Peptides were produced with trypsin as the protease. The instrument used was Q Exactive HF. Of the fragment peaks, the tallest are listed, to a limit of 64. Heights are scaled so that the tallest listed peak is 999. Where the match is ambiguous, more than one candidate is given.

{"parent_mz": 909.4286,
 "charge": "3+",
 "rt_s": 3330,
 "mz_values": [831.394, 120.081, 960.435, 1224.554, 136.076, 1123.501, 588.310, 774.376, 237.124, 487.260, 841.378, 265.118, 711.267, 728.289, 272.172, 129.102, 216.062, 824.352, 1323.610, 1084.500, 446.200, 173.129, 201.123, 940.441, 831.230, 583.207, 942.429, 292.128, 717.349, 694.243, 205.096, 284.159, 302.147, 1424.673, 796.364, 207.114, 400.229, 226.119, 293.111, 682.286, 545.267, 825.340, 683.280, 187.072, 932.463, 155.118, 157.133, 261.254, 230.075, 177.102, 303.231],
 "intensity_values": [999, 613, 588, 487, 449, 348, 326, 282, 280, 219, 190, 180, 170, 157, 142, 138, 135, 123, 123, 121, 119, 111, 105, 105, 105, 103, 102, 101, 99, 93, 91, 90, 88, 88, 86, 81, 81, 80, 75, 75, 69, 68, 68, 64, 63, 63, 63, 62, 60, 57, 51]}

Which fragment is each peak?
| m/z | ion |
|---|---|
| 831.39 | y8 |
| 120.08 | imm(F) |
| 960.44 | y9 |
| 1224.55 | y11 |
| 136.08 | imm(Y) |
| 1123.50 | y10 |
| 588.31 | y5 |
| 774.38 | y7 |
| 237.12 | int TY-CO |
| 487.26 | y4 |
| 841.38 | b9 |
| 265.12 | int TY |
| 711.27 | b8-NH3 |
| 728.29 | b8 |
| 272.17 | y2 |
| 824.35 | b9-NH3 |
| 1323.61 | y12 |
| 1084.50 | b12 |
| 173.13 | int TV-CO |
| 201.12 | int TV |
| 940.44 | b10 |
| 583.21 | b7-NH3 |
| 942.43 | y9-H2O |
| 292.13 | int SGF |
| 717.35 | y6 |
| 205.10 | int GF |
| 1424.67 | y13 |
| 400.23 | y3 |
| 293.11 | int YE |
| 187.07 | int EG |
| 230.08 | int ND |
| 177.10 | int GF-CO |

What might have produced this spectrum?
AANDGGNQIVSGFATVTYEGGETSQRP (99%)

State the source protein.
Laccase abr2 (abr2, E9RBR0, Aspergillus fumigatus), residues 346 to 372.

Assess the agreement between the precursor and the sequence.
The deviation from the calculated m/z of 909.4266 is +2.2 ppm.